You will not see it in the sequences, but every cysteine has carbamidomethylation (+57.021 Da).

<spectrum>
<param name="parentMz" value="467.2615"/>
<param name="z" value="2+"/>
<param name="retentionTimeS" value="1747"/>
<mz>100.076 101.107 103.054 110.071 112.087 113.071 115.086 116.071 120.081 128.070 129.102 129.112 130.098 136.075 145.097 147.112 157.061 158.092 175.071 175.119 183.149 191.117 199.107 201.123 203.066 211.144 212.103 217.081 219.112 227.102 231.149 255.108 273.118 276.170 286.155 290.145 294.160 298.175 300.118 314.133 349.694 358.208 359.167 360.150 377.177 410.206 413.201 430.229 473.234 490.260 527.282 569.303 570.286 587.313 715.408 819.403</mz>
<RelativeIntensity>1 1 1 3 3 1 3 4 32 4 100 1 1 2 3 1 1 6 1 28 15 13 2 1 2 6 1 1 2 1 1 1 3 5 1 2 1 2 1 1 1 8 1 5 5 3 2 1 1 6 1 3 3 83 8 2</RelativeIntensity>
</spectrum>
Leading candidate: AFKPLSDR
P(correct): 0.99
Modified residues: none
Monoisotopic mass: 932.5080 Da
Error: +0.5 ppm
Intensity explained: 64%
Protein's organism: Brugia malayi
Observed mass: 932.508 Da
Fragment annotation: K immonium 101.107; R-NH3 immonium 112.087; F immonium 120.081; R immonium 129.112; y1-NH3 158.092; SD-CO internal 175.071; y1 175.119; PL-CO internal 183.149; a2 191.117; LS internal 201.123; SD internal 203.066; PL internal 211.144; b2 219.112; y2-NH3 273.118; FK internal 276.170; y2 290.145; y5++ 294.160; PLS internal 298.175; y6-NH3++ 349.694; y6++ 358.208; y3-H2O 359.167; y3-NH3 360.150; y3 377.177; PLSD internal 413.201; y4-NH3 473.234; y4 490.260; y5-H2O 569.303; y5-NH3 570.286; y5 587.313; y6 715.408

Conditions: Taxonomy: Brugia malayi. The sample: material: microfilariae; time: microfilariae; treatment: PNGase F deglycosylation in 18O water; extract: total tryptic peptides (no enrichment). enzyme=trypsin. Instrument: Q Exactive; fragmentation: HCD.